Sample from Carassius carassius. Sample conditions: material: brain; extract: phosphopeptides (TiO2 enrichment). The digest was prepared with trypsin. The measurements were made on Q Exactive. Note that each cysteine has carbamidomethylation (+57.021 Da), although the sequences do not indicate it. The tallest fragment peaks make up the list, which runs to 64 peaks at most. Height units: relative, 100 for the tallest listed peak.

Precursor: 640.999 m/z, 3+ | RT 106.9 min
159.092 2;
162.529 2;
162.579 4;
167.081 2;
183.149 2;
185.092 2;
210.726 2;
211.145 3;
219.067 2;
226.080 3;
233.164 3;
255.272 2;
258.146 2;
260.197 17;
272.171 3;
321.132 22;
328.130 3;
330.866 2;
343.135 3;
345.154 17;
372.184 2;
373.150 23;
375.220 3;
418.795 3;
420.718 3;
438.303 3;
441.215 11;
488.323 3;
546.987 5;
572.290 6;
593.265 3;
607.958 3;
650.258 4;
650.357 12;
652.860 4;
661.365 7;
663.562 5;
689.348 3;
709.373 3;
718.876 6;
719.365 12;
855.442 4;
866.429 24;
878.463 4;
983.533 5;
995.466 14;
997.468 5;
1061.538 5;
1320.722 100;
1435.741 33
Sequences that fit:
1. (-17.03)-QNFIDPLQNLHDKDLK (90%)
Formula: C86H133N23O27
Theoretical neutral mass: 1919.9741 Da
Measured neutral mass: 1919.975 Da
Assigned peaks: 260.197 y2, 375.220 y3, 1320.722 y11, 1435.741 y12, 226.080 b2, 373.150 b3, 709.373 y12-H2O²⁺, 345.154 a3, 183.149 int. PL-CO, 211.145 int. PL